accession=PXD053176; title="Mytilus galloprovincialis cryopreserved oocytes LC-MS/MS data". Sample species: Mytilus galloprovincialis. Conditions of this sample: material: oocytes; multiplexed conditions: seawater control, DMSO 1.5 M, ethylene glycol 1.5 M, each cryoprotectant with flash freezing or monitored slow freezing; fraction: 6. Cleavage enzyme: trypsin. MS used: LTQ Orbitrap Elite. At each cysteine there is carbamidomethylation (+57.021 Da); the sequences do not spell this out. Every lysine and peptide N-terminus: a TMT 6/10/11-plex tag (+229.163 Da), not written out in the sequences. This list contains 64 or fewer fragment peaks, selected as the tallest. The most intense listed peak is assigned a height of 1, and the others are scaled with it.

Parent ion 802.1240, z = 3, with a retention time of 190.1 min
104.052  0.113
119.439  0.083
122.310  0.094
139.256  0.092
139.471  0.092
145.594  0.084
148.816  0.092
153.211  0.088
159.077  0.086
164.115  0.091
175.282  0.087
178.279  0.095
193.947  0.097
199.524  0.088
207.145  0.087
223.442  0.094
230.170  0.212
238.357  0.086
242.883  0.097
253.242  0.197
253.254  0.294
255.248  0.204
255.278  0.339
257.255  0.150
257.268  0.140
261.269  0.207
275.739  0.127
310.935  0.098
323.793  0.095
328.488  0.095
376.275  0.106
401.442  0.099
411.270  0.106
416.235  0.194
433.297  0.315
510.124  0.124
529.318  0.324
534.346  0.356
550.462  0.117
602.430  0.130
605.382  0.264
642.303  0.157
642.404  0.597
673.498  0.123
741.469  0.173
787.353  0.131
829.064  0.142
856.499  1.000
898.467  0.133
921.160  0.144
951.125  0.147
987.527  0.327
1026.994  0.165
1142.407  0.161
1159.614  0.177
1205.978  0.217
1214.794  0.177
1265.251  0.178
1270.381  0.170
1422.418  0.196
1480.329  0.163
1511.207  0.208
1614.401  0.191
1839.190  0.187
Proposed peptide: ADIIVDMATLTGAQGIATGK
P(correct): 0.99
Molecular formula: C99[13C]8H184N24[15N]2O33S; Monoisotopic mass: 2403.3449 Da; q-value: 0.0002; Source protein: Probable aminopeptidase NPEPL1 (MGAL_10B055166, A0A8B6E1B2); Position in protein: 386-405
Assignments: immonium M 104.052, intact tag 230.170, y(1) 376.275, b(2) 416.235, y(2) 433.297, b(3) 529.318, y(3) 534.346, y(4) 605.382, b(4) 642.404, b(5) 741.469, b(6) 856.499, b(7) 987.527, b(9) 1159.614